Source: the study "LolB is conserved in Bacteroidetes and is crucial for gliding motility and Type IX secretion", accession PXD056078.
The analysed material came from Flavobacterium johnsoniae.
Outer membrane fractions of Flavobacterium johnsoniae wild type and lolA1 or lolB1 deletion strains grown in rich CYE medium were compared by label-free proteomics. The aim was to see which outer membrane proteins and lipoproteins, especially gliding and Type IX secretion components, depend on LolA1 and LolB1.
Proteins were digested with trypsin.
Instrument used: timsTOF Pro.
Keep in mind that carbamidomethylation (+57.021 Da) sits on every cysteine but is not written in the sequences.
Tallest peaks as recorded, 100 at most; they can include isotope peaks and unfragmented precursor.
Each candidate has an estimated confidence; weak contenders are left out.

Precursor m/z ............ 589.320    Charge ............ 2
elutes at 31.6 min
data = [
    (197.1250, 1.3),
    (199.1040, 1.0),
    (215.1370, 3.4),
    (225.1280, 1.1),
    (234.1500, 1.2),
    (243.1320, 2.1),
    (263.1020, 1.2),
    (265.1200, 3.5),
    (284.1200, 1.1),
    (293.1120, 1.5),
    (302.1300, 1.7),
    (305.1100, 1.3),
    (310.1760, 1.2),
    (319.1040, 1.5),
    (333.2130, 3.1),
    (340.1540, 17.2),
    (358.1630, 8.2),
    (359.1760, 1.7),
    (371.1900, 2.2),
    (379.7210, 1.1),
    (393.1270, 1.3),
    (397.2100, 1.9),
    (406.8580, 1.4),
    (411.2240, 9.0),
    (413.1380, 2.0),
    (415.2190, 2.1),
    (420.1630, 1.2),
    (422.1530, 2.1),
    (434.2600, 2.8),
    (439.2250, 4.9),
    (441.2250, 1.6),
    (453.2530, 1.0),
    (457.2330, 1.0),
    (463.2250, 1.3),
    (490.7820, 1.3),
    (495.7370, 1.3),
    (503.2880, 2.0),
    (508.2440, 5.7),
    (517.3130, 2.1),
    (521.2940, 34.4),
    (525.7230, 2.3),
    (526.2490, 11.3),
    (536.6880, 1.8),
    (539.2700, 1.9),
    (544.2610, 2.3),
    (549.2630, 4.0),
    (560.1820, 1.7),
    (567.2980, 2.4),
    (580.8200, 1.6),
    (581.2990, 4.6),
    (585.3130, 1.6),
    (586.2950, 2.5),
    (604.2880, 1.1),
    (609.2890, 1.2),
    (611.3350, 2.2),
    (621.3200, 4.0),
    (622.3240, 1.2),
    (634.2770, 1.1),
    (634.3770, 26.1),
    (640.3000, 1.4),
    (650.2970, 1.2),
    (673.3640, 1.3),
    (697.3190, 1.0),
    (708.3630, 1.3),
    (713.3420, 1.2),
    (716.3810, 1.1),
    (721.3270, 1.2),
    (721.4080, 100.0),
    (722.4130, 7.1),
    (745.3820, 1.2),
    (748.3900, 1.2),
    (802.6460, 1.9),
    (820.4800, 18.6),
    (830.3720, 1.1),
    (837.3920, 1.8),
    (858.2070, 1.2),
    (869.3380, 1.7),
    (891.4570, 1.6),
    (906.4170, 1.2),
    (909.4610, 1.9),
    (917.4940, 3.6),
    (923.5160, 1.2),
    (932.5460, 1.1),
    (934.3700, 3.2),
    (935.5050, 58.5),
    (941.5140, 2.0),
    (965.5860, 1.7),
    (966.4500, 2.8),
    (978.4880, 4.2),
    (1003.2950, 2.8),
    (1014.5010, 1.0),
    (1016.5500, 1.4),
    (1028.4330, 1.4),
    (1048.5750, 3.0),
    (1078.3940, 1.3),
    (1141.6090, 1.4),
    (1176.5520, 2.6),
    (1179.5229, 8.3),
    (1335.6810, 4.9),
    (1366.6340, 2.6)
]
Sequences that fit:
* ELDVSISTVSK: 0.99
Mods: none; Theoretical neutral mass: 1176.6238 Da; Matched intensity: 66%; Bonds covered: 8 of 10; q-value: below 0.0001; Precursor neutral mass: 1176.625 Da
Interpreted peaks:
- a2, 215.1370
- b2, 243.1320
- y3, 333.2130
- b3-H2O, 340.1540
- b3, 358.1630
- LDVS internal, 415.2190
- y4, 434.2600
- b4-H2O, 439.2250
- b4, 457.2330
- y5-H2O, 503.2880
- y5, 521.2940
- b5-H2O, 526.2490
- b5, 544.2610
- y6, 634.3770
- y7, 721.4080
- y7 M+1, 722.4130
- y8, 820.4800
- y9-H2O, 917.4940
- y9, 935.5050
- y10, 1048.5750